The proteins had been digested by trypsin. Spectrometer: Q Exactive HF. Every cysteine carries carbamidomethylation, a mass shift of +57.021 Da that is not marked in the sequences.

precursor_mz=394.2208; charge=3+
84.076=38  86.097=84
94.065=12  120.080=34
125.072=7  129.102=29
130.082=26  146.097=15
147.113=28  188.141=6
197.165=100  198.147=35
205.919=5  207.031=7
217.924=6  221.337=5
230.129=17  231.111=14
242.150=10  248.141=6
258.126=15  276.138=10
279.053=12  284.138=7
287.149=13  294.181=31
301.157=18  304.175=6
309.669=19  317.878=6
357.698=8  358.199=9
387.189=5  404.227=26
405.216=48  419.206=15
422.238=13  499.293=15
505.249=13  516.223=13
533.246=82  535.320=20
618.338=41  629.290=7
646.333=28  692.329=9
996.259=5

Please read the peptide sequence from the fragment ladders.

In neutral form, the 3+ precursor at m/z 394.2208 has a mass of 1179.641 Da.

Stepping through the y ions from the C-terminus, beginning from water plus a proton (19.018):
y1 147.113: +128.095 = K
y2 294.181: +147.068 = F
y3 422.238: +128.057 = Q
y4 535.320: +113.082 = L/I
Step from the last y ion to MH+: 645.33 = an open gap

b series (read from the N-terminus; start 1.007, a proton):
b2 304.175: +303.168 = maybe F + R; order not shown
b3 419.206: +115.031 = D
b4 533.246: +114.040 = N
b5 646.333: +113.087 = L/I

From these steps alone: <gap 303.168>DNLLQFK. L = Leu or Ile.

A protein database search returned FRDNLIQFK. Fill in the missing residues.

Gap 303.168 -> FR (303.170)
Calculated mass 1179.640 Da; observed 1179.641 Da.

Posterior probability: 0.99
Identified fragments: 86.097 L/I immonium, 120.080 F immonium, 129.102 y1-H2O, 147.113 y1, 242.150 int(IQ), 258.126 b4-H2O(2+), 287.149 b2-NH3, 294.181 y2, 304.175 b2, 404.227 y3-H2O, 405.216 y3-NH3, 419.206 b3, 422.238 y3, 505.249 a4, 516.223 b4-NH3, 533.246 b4, 535.320 y4, 618.338 a5, 646.333 b5